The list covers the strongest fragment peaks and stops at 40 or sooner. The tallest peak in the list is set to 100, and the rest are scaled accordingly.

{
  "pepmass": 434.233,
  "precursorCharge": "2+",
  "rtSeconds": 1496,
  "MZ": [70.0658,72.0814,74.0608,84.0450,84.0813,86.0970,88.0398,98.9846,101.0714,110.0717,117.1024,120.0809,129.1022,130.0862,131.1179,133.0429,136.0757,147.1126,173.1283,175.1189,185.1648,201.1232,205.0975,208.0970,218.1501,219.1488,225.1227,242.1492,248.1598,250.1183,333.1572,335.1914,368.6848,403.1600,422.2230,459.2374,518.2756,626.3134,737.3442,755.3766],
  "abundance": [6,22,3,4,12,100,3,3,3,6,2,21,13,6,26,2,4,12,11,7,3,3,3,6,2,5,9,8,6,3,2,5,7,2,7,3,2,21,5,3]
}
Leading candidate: LQGFSSTK (almost certain)
Elemental formula: C38H62N10O13
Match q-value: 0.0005
Observed mass: 866.451 Da
Residues whose order the peaks leave open: L1-Q2, G3-F4
Matched peaks: 86.0970: L/I immonium, 120.0809: F immonium, 626.3134: y6, 129.1022: y1-18, 147.1126: y1, 84.0813: K-17 immonium, 225.1227: b2-17, 242.1492: b2, 422.2230: y4, 368.6848: y7-18^2+, 130.0862: y1-17, 248.1598: y2, 737.3442: y7-17, 335.1914: y3, 84.0450: Q-17 immonium, 74.0608: T immonium, 205.0975: GF internal, 101.0714: Q immonium, 333.1572: QGF internal

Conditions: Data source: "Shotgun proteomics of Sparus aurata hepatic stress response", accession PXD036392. The origin of the sample is Sparus aurata. Sample details: material: liver; trial: net handling; time: 45 days. Enzyme used for proteolysis: trypsin. The instrument in this experiment was Q Exactive.